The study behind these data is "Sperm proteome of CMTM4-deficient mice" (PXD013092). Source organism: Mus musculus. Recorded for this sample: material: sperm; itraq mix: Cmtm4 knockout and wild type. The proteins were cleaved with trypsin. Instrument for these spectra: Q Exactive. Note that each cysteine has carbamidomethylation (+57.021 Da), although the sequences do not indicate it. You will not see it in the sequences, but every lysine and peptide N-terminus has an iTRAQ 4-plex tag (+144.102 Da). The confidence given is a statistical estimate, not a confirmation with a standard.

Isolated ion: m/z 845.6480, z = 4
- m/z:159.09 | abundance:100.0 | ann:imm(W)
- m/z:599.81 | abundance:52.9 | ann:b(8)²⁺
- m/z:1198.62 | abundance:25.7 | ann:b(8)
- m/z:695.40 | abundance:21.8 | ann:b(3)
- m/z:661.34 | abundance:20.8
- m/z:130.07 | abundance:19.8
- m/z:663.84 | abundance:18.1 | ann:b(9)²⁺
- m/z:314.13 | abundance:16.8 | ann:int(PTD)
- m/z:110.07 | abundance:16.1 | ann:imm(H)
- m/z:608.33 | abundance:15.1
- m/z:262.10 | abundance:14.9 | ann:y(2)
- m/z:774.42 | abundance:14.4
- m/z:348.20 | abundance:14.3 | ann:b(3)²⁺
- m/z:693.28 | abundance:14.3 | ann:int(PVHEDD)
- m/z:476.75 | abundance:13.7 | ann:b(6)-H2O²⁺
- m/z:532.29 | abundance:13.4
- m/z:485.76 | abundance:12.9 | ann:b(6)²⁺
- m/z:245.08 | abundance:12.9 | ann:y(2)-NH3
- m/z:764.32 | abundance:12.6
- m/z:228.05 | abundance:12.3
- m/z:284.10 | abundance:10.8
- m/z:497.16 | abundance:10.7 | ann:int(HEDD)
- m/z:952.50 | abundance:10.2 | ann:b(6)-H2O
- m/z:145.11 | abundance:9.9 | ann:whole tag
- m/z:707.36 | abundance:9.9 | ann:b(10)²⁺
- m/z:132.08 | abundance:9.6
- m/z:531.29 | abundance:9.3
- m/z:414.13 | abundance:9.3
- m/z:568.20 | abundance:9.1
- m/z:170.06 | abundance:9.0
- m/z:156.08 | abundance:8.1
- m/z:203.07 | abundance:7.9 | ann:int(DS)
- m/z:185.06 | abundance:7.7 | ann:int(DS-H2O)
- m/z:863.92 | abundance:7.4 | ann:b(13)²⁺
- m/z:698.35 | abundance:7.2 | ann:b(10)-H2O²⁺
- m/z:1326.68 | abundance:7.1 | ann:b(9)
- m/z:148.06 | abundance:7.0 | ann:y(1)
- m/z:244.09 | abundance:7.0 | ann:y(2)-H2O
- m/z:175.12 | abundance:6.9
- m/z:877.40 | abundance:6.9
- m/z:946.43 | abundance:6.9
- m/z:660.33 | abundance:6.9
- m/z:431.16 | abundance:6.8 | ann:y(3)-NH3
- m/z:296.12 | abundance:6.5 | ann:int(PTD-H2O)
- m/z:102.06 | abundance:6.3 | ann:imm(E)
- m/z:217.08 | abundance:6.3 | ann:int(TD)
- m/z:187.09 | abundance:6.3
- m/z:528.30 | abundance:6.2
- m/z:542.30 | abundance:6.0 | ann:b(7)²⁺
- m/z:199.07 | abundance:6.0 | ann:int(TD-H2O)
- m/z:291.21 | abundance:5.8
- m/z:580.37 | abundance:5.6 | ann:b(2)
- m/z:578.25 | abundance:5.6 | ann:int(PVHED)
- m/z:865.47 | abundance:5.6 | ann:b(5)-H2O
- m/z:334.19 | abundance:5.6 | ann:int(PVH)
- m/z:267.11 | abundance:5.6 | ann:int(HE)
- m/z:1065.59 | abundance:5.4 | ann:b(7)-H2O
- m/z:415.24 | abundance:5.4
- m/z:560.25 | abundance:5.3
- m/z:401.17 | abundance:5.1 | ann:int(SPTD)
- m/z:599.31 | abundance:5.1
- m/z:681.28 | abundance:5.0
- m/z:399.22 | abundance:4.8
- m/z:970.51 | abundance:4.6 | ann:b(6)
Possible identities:
1. YKDSTSLDQSPTDIPVHEDDALSEWNE, 0.90
Explained intensity: 67%; Protein's organism: Mus musculus; Residues whose order the peaks leave open: Y1-K2, S4-S6, P11-D13, I14-W25